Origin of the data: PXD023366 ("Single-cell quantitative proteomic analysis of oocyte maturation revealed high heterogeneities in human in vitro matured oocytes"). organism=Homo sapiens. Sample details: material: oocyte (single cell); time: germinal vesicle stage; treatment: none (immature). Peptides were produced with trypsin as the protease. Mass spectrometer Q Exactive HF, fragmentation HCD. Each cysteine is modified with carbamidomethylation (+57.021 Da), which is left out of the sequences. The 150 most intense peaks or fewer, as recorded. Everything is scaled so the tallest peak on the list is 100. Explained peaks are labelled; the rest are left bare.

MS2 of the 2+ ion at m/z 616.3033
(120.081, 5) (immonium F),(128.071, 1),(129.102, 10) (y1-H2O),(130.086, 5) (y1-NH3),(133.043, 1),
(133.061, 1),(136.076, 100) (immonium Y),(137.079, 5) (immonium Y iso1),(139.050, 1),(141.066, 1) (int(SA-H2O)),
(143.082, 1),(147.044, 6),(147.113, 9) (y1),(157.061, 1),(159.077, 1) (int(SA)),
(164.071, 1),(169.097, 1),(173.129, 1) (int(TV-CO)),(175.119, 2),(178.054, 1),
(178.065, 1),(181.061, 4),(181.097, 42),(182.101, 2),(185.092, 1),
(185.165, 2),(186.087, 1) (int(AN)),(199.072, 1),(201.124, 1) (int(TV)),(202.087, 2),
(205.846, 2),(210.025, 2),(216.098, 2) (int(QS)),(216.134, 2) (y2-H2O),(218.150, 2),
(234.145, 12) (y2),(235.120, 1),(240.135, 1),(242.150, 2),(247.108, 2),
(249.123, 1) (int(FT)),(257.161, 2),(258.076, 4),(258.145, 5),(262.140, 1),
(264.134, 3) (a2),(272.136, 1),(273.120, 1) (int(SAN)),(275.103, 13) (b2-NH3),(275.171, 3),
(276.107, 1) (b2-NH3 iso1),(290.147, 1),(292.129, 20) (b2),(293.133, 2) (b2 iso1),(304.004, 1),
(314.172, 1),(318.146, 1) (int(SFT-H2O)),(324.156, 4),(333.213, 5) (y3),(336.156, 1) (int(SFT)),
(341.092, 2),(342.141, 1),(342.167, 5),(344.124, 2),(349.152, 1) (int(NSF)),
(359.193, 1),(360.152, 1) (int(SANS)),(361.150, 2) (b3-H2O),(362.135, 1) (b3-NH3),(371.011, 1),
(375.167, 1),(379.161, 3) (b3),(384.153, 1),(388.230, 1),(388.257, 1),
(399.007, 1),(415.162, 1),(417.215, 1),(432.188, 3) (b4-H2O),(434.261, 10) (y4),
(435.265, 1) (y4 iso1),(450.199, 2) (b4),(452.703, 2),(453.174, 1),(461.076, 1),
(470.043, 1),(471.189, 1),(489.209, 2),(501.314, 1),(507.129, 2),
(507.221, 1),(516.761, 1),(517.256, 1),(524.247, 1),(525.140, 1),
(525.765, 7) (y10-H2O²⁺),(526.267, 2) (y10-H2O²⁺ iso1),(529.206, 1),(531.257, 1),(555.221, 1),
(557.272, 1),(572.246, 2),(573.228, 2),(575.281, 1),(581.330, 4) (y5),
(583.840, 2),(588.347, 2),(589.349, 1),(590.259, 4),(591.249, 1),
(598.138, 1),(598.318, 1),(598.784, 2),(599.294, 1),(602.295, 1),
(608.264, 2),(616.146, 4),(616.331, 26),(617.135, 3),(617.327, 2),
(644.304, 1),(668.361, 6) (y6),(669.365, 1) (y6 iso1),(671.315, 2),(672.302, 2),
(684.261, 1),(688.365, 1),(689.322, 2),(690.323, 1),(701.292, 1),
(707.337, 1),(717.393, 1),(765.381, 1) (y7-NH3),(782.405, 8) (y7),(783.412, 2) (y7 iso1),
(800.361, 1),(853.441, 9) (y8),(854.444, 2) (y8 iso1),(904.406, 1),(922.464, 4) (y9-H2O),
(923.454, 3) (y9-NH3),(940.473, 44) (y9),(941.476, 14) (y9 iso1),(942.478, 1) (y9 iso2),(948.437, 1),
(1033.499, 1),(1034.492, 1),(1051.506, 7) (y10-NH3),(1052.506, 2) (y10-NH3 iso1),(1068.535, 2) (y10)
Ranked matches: {"YQSANSFTVSK": 0.99}
Mods: none
Formula: C54H82N14O19
Precursor mass error: +3.2 ppm
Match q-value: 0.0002
Source protein: Cysteine-rich secretory protein LCCL domain-containing 1 (CRISPLD1, Q9H336)
Protein positions: 378-388